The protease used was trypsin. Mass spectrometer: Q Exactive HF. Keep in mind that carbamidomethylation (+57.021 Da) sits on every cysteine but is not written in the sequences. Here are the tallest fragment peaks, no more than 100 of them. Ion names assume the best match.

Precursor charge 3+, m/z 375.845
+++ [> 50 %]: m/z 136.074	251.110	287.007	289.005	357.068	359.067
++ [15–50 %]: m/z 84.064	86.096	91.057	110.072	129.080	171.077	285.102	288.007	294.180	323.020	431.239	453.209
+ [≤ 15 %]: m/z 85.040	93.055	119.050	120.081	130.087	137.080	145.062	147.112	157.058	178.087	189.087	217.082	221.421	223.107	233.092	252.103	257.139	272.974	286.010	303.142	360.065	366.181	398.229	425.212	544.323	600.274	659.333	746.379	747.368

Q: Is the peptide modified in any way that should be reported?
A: None.

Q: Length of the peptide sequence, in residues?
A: 9 residues.

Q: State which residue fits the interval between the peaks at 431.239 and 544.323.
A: Measured gap 113.084 versus residue mass 113.084: a match to leucine or isoleucine (L/I).

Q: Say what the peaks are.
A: imm L/I = 86.096 | imm H = 110.072 | imm F = 120.081 | y1-17 = 130.087 | imm Y = 136.074 | y1 = 147.112 | a2 = 189.087 | b2 = 217.082 | y2 = 294.180 | y3 = 431.239 | int(SDIH) = 453.209 | y4 = 544.323 | y6 = 746.379

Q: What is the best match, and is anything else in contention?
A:
#1 TDYSDIHFK (confidence 99%)

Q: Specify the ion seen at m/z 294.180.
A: The peak at m/z 294.180 is y2: the last 2 residues (FK), charge 1+.